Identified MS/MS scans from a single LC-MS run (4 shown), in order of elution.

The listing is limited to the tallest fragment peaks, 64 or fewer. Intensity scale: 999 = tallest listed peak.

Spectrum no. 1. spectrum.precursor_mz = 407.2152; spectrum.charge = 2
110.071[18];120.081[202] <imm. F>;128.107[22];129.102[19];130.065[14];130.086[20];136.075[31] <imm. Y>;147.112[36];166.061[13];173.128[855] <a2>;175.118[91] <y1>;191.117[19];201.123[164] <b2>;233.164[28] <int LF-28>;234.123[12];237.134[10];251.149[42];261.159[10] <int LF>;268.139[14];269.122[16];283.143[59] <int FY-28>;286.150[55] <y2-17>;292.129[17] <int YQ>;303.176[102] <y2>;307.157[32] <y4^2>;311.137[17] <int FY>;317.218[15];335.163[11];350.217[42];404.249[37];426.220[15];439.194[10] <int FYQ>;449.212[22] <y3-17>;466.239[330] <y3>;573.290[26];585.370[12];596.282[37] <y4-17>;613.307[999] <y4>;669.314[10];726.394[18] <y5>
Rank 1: SLFYQR
How sure: 99%
Other contenders: none in contention
Mods: none
Formula: C38H56N10O10
Calculated monoisotopic mass: 812.4181 Da
Error: -2.8 ppm
Order taken from the database: none

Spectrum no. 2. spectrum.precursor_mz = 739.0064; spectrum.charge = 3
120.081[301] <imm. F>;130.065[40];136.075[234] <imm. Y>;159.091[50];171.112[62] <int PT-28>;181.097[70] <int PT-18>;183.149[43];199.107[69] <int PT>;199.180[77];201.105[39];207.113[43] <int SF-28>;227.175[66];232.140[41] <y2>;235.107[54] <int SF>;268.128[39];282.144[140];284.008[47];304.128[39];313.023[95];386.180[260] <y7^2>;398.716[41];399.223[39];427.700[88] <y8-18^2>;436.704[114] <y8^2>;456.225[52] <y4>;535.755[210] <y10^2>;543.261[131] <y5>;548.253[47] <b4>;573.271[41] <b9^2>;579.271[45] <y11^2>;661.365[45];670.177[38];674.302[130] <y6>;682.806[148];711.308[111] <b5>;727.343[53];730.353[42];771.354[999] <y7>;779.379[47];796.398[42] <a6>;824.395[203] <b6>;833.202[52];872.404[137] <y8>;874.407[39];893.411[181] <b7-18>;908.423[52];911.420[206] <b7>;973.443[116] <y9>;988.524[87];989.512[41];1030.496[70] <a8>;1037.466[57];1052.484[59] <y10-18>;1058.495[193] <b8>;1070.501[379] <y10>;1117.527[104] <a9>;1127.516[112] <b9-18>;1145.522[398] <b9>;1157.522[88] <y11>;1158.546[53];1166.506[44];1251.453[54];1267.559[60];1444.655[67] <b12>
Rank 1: DRFEYLSFSPTTPMSSHGR
How sure: 90%
Other contenders: none in contention
Mods: none
Formula: C97H143N27O31S
Calculated monoisotopic mass: 2214.0164 Da
Error: -8.6 ppm
Order taken from the database: D1-E4, S16-H17, G18-R19

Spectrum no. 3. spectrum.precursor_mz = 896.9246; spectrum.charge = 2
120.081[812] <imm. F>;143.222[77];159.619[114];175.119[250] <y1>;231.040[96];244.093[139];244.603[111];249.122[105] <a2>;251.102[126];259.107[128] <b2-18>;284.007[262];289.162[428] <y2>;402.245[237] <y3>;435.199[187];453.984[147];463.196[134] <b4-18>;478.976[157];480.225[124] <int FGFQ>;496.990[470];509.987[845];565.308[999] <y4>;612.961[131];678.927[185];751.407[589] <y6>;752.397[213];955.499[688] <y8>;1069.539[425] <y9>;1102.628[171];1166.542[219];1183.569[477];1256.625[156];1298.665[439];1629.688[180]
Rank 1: EFGFQNNGFSVYINR via the M+1 peak
How sure: 90%
Other contenders: none in contention
Mods: none
Formula: C82H114N22O24
Calculated monoisotopic mass: 1790.8376 Da
Order taken from the database: E1-N6, G8-F9, S10-V11

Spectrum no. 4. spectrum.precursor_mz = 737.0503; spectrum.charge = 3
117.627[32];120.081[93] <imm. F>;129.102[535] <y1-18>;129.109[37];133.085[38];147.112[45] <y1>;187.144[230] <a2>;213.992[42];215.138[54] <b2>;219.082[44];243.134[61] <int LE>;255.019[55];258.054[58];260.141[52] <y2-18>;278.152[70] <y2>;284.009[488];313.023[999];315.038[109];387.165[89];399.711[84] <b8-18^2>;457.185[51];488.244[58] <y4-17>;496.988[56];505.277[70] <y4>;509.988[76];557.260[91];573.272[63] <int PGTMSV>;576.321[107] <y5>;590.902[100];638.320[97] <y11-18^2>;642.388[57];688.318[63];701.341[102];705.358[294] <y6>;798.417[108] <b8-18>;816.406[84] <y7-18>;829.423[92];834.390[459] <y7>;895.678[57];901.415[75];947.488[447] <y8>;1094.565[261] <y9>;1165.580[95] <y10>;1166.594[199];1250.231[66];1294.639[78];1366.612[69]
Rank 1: TLKPGTMSVQAFLEEANLMK via the M+1 peak
How sure: 90%
Other contenders: none in contention
Mods: none
Formula: C97H162N24O30S2
Calculated monoisotopic mass: 2207.1330 Da
Order taken from the database: T1-L2, K3-Q10, N17-L18

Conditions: Taxon: Homo sapiens. Proteins were cut into peptides with trypsin. How were the ions fragmented? By HCD.